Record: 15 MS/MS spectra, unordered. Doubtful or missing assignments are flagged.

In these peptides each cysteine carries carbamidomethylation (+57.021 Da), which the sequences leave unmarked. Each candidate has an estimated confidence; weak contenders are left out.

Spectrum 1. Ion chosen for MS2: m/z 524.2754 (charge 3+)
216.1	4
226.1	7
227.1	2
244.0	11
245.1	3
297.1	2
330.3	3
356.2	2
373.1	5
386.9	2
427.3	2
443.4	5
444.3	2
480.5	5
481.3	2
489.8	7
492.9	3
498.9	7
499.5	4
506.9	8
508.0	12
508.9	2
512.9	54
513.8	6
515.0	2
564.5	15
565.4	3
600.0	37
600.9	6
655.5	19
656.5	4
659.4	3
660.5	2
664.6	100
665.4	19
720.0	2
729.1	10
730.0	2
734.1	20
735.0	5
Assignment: NEEALELLFSHLR
Posterior probability: 0.99
Lower-ranked matches: none
Formula: C70H111N19O22
Monoisotopic mass: 1569.8151 Da
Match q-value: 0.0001
Annotation: [(216.1, "a2"), (226.1, "b2-H2O"), (244.0, "b2"), (330.3, "y5++"), (356.2, "b3-NH3"), (373.1, "b3"), (386.9, "y6++"), (508.0, "y8++"), (564.5, "y9++"), (600.0, "y10++"), (655.5, "y11-H2O++"), (659.4, "y5"), (664.6, "y11++"), (729.1, "y12++")]

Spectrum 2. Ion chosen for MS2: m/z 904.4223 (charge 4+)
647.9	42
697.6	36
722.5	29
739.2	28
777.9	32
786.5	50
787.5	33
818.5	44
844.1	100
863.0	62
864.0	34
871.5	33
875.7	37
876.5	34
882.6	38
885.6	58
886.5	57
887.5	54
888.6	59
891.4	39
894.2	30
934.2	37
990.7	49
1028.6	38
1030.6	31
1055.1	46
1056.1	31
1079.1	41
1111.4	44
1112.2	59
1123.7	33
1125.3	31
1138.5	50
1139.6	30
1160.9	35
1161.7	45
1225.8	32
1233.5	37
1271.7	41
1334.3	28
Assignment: DKHM(ox)TADAAAHEVIEGQATALEELDDEYLKER
Posterior probability: 0.90
Lower-ranked matches: none
Formula: C152H240N42O58S
Monoisotopic mass: 3613.6842 Da
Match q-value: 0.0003
Annotation: [(647.9, "b12++"), (818.5, "b15++"), (990.7, "y17++"), (1028.6, "b10"), (1055.1, "y18++"), (1079.1, "y29+++"), (1225.8, "y21++")]

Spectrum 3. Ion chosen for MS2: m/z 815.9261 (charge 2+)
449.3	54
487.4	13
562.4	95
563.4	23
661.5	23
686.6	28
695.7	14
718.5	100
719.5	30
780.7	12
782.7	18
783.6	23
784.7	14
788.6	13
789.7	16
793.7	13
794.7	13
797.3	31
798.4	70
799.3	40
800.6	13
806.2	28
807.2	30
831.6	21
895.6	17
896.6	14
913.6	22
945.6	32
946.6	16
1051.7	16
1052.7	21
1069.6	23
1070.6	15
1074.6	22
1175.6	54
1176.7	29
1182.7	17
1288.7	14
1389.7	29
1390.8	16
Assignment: LQTITENLGVICGGR
Posterior probability: 0.99
Lower-ranked matches: none
Formula: C68H119N21O23S
Monoisotopic mass: 1629.8508 Da
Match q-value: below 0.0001
Annotation: [(449.3, "y4"), (562.4, "y5"), (563.4, "y5 13C"), (661.5, "y6"), (686.6, "y13-H2O++ or b6"), (695.7, "y13++"), (718.5, "y7"), (719.5, "y7 13C"), (800.6, "b7"), (807.2, "precursor-H2O++"), (831.6, "y8"), (895.6, "b8-H2O"), (913.6, "b8"), (945.6, "y9"), (946.6, "y9 13C"), (1051.7, "b10-H2O"), (1052.7, "b10-NH3"), (1069.6, "b10"), (1070.6, "b10 13C"), (1074.6, "y10"), (1175.6, "y11"), (1176.7, "y11 13C"), (1182.7, "b11"), (1288.7, "y12"), (1389.7, "y13"), (1390.8, "y13 13C")]

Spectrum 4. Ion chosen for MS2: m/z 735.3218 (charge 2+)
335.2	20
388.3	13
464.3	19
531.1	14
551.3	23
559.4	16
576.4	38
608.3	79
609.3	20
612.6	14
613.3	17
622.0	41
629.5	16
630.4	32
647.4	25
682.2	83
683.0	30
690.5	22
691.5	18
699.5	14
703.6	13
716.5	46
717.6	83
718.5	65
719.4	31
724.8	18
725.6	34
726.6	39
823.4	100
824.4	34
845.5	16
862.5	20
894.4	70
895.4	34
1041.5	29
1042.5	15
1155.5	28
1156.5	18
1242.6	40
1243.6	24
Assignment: NLSNFASQGSECR
Posterior probability: 0.99
Lower-ranked matches: none
Formula: C58H92N20O23S
Monoisotopic mass: 1468.6365 Da
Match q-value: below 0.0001
Annotation: [(335.2, "y2"), (464.3, "y3"), (551.3, "y4"), (559.4, "b5-NH3"), (576.4, "b5"), (608.3, "y5"), (609.3, "y5 13C"), (622.0, "y11++"), (630.4, "b6-NH3"), (647.4, "b6"), (726.6, "precursor-H2O++"), (823.4, "y7"), (824.4, "y7 13C"), (845.5, "b8-NH3"), (862.5, "b8"), (894.4, "y8"), (895.4, "y8 13C"), (1041.5, "y9"), (1042.5, "y9 13C"), (1155.5, "y10"), (1156.5, "y10 13C"), (1242.6, "y11"), (1243.6, "y11 13C")]

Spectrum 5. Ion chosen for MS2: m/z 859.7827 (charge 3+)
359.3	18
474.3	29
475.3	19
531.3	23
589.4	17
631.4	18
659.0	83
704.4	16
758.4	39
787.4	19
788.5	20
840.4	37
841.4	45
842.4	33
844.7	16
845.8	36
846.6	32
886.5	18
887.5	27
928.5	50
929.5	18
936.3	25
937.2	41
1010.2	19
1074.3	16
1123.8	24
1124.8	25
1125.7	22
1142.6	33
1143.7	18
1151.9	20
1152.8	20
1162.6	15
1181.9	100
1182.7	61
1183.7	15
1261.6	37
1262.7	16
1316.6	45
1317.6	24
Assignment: NTLGSTLTVFQVPDFAVNELVQGK
Posterior probability: 0.90
Lower-ranked matches: none
Formula: C116H185N29O37
Monoisotopic mass: 2576.3486 Da
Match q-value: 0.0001
Annotation: [(631.4, "b12++"), (659.0, "y12++"), (787.4, "y7"), (788.5, "b8"), (845.8, "y15++"), (886.5, "y8"), (887.5, "b9"), (1074.3, "b20++"), (1123.8, "b21++"), (1162.6, "b11"), (1181.9, "y22++"), (1261.6, "b12"), (1262.7, "b12 13C"), (1316.6, "y12"), (1317.6, "y12 13C")]

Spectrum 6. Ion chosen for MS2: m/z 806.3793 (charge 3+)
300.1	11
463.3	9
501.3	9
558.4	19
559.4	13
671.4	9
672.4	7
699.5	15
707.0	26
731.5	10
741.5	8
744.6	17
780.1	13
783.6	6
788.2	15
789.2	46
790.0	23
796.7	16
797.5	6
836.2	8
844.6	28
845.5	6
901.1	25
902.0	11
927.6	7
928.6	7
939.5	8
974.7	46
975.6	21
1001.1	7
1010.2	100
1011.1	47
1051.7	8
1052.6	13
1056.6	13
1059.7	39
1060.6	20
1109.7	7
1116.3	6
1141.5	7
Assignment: DALVAFLEQHQETLDEDCKR
Posterior probability: 0.99
Lower-ranked matches: none
Formula: C102H161N29O37S
Monoisotopic mass: 2416.1329 Da
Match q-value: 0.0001
Annotation: [(300.1, "b3"), (463.3, "y3"), (744.6, "y18+++"), (780.1, "y12++"), (844.6, "y13++"), (901.1, "y14++"), (974.7, "y15++"), (1001.1, "y16-H2O++"), (1010.2, "y16++"), (1059.7, "y17++"), (1116.3, "y18++")]

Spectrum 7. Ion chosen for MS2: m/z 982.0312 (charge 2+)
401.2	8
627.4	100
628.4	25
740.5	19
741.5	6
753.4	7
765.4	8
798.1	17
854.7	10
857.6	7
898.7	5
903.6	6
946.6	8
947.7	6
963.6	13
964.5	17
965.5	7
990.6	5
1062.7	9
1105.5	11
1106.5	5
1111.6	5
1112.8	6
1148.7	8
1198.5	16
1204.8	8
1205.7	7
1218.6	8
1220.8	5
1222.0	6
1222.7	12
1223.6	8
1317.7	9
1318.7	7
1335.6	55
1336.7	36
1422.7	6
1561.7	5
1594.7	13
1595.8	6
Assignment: AAILPDAISFEQAAASFLK
Posterior probability: 0.90
Lower-ranked matches: none
Formula: C91H143N21O27
Monoisotopic mass: 1962.0462 Da
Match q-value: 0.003
Annotation: [(740.5, "y14-H2O++"), (765.4, "b8"), (798.1, "y15++"), (854.7, "y16++"), (964.5, "y9"), (965.5, "y9 13C"), (1111.6, "y10"), (1198.5, "y11"), (1594.7, "y15"), (1595.8, "y15 13C")]

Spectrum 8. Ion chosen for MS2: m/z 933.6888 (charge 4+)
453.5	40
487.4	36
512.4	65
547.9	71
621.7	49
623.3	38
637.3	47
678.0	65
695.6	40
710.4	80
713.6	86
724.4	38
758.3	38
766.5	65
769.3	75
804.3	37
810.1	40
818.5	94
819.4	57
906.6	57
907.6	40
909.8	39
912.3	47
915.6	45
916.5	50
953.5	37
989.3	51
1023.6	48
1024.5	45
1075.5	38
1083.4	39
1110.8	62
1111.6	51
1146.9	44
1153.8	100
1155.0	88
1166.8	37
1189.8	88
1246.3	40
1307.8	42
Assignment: LGGAQEIANAVAFLASDEASYITGETLHVNGGM(ox)YM(ox)V
Posterior probability: 0.60
Lower-ranked matches: none
Annotation: [(1146.9, "b23++"), (1153.8, "y21++")]

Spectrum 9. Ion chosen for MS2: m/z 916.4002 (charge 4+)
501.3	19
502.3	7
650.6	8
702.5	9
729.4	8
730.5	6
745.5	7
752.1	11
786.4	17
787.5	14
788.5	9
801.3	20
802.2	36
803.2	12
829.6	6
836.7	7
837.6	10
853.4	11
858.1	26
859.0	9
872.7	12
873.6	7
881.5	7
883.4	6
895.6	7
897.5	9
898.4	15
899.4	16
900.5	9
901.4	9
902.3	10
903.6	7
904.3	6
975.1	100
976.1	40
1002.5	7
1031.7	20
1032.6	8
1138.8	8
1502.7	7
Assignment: NYGVTYDVTSWTDVLPEFGGDTYGADNFM(ox)QQR
Posterior probability: 0.60
Lower-ranked matches: none
Annotation: [(752.1, "b13++"), (858.1, "b15++"), (897.5, "b16-H2O++"), (975.1, "y17++"), (1031.7, "y18++"), (1138.8, "y20++"), (1502.7, "b13")]

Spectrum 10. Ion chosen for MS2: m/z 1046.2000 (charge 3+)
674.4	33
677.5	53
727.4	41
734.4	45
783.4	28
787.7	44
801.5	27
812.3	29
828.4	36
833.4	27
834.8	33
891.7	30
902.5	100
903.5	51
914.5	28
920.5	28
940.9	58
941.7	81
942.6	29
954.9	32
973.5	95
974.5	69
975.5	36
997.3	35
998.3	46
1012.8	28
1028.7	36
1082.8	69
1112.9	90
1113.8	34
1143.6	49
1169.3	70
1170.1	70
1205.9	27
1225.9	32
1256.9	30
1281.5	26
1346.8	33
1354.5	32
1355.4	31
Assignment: GSVGAGNAITPEEVAEADLVIVAADIEVDLAK
Posterior probability: 0.90
Lower-ranked matches: none
Formula: C136H226N34O50
Monoisotopic mass: 3135.6187 Da
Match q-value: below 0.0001
Annotation: [(674.4, "y6"), (727.4, "b9"), (828.4, "b10 or y16++"), (834.8, "b18++"), (891.7, "b19++"), (902.5, "y8"), (903.5, "y8 13C"), (940.9, "b20++"), (973.5, "y9"), (974.5, "y9 13C"), (1082.8, "b23++"), (1143.6, "y11"), (1205.9, "y23++")]

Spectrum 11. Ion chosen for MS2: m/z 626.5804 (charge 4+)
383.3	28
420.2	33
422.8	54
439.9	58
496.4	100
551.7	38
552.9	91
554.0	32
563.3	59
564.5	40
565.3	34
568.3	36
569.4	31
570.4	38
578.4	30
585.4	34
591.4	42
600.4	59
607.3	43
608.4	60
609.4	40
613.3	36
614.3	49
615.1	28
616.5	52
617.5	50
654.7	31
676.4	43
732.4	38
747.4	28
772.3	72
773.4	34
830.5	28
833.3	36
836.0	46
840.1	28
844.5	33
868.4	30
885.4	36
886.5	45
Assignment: DKFEIVTPSESILAEPTVSVVDK
Posterior probability: 0.60
Lower-ranked matches: none
Annotation: [(732.4, "b6"), (747.4, "y7"), (830.5, "b15++"), (833.3, "b7"), (836.0, "y16++"), (844.5, "y8"), (886.5, "y17++")]

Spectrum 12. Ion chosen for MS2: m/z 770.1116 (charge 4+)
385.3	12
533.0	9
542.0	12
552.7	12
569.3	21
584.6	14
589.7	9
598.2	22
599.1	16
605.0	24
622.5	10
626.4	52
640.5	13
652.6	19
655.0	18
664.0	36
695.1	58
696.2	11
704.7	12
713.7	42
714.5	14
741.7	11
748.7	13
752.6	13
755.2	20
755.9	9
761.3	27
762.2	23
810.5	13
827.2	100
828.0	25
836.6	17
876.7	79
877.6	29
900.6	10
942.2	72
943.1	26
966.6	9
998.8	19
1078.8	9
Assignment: AEQHAANLSCIMVTYPSTHGVYEETIR
Posterior probability: 0.90
Lower-ranked matches: none
Formula: C132H205N37O44S2
Monoisotopic mass: 3076.4383 Da
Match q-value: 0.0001
Annotation: [(542.0, "b10++"), (598.2, "b11++"), (664.0, "b12++"), (695.1, "y12++"), (713.7, "b13++"), (748.7, "y19+++"), (810.5, "y6"), (827.2, "y14++"), (836.6, "b15-H2O++"), (876.7, "y15++"), (942.2, "y16++"), (966.6, "y8"), (998.8, "y17++"), (1078.8, "y18++")]

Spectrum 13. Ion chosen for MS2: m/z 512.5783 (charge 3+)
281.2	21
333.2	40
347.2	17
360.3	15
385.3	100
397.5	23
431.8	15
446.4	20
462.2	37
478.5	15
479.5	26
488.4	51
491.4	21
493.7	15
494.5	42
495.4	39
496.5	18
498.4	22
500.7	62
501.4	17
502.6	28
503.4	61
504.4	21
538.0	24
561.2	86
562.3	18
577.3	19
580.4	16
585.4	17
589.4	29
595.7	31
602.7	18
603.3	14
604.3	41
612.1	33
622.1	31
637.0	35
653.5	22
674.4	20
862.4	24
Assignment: ELGSVNDFIVDGDR
Posterior probability: 0.90
Lower-ranked matches: none
Formula: C65H102N18O25
Monoisotopic mass: 1534.7264 Da
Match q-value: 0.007
Annotation: [(281.2, "y5++"), (347.2, "y3"), (431.8, "b8++"), (462.2, "y4"), (479.5, "b9-H2O++"), (488.4, "b9++"), (538.0, "b10++"), (561.2, "y5"), (562.3, "y5 13C"), (595.7, "b11++"), (674.4, "y6"), (862.4, "b8")]

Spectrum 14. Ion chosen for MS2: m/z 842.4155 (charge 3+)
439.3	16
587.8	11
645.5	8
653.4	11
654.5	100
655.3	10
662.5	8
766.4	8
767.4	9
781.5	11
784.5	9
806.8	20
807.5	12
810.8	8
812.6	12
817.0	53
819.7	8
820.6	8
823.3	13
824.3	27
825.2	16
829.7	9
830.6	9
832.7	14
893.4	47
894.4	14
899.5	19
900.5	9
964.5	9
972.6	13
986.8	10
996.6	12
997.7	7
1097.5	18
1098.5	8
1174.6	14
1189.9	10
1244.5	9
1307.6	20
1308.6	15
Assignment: HAAIDVVWMAEQPLAPGQSYDVK
Posterior probability: 0.60
Lower-ranked matches: none
Annotation: [(587.8, "y11++"), (781.5, "b14++"), (817.0, "b15++"), (893.4, "y8"), (894.4, "y8 13C"), (964.5, "y9"), (1174.6, "y11"), (1189.9, "b22++")]

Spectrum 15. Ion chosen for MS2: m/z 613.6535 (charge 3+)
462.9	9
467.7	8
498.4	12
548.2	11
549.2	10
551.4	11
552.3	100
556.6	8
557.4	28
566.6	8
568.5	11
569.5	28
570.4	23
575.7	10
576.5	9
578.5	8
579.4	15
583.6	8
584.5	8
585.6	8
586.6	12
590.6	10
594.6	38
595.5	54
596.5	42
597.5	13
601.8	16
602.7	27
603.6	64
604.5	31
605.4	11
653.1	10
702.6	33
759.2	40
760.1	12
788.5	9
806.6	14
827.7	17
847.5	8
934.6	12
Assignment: NAHLVATVVSGKEEEGAK
Posterior probability: 0.90
Lower-ranked matches: none
Formula: C78H131N23O28
Monoisotopic mass: 1837.9534 Da
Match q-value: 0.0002
Annotation: [(467.7, "y9++"), (552.3, "y16+++"), (578.5, "a6"), (653.1, "y13++"), (702.6, "y14++"), (759.2, "y15++"), (788.5, "b8-H2O"), (806.6, "b8"), (827.7, "y16++"), (847.5, "y8"), (934.6, "y9")]

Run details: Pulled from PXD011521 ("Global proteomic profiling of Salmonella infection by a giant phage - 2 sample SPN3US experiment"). Digestion of the proteins employed trypsin. What were the spectra measured on? LTQ Orbitrap Velos. Low-resolution MS/MS; allow 0.5 m/z on fragment masses.